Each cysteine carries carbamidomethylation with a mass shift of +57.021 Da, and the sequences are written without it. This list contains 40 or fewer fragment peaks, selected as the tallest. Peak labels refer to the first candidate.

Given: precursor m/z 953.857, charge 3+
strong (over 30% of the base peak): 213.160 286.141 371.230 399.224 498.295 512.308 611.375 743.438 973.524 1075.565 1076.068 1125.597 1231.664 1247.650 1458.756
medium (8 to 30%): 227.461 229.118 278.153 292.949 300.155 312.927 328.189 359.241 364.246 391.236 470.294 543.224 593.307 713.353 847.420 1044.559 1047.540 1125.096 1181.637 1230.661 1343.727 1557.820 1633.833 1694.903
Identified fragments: 359.241 -> y3, 743.438 -> y7, 973.524 -> y9, 1044.559 -> y10, 1230.661 -> y11, 1343.727 -> y12, 1458.756 -> y13, 1557.820 -> y14, 1694.903 -> y15, 1075.565 -> y20++, 1125.096 -> y21++, 1181.637 -> y22++, 286.141 -> b3, 399.224 -> b4, 498.295 -> b5, 611.375 -> b6, 371.230 -> a4, 470.294 -> a5, 213.160 -> int LV, 229.118 -> int DL, 300.155 -> int ADL, 593.307 -> int PVATSH, 1076.068 -> y20++ iso1, 1125.597 -> y21++ iso1
ID: VADLVLVPVATSHVDLWATEGVLDLAR
Reliability: firm
Could also be: none in contention
Calculated mass: 2858.5542 Da
Organism: Paracoccus denitrificans
Order taken from the database: V1-D3, P8-S12, T19-E20, G21-D24, L25-R27

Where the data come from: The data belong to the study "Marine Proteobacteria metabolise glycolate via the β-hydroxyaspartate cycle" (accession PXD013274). Sample origin: Paracoccus denitrificans PD1222. Sample details: strain: PD1222; material: cells; time: mid-exponential phase; extract: SDS lysate, tryptic peptides (SP3). Cleaved with trypsin. The peptides were measured on Q Exactive.